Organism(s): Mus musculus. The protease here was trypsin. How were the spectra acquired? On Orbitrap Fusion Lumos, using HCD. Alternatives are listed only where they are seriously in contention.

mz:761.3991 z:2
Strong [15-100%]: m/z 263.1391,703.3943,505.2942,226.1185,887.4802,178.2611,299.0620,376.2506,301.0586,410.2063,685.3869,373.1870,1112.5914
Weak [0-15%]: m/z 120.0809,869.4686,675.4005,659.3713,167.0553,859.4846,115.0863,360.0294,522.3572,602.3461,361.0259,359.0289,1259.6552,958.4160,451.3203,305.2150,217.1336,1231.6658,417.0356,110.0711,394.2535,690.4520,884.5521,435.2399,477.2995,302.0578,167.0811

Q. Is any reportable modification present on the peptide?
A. Yes - a TMTpro tag on the N-terminus.

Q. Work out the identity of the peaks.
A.
263.1391,y2 +PF
410.2063,y3 +F
376.2506,b1 +[+304.2071]-A
505.2942,b2 +E
602.3461,b3 +P
703.3943,b4 +T
887.4802,b6 +PS
1112.5914,b8 +PQ
1259.6552,b9 +F
685.3869,b4-H2O
869.4686,b6-H2O
477.2995,a2
675.4005,a4
859.4846,a6
1231.6658,a9
226.1185,PQ internal
373.1870,PQF internal
120.0809,imm. F
305.2150,intact tag

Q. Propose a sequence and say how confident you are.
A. [+304.2071]-AEPTPSPQFPF, almost certain, 99%

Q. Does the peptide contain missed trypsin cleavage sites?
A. Count: 0.

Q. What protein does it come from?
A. Titin (Ttn, A2ASS6), residues 874 to 884.